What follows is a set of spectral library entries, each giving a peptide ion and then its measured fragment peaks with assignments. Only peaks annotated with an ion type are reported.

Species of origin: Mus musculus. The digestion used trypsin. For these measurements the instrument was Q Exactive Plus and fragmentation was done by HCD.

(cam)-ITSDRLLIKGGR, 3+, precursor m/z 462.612
112.087 3 imm(R-NH3)
143.118 100 a1
158.092 3 y1-NH3
171.113 2 b1
175.119 9 y1
244.166 4 a2
289.162 11 y3
417.257 10 y4
456.807 12 y8++
514.320 2 y9++
530.342 5 y5
549.323 4 y10-NH3++
557.838 40 y10++
599.356 7 y11-H2O++
599.851 10 y11-NH3++
608.362 84 y11++
643.426 2 y6
756.506 3 y7
Confidence: good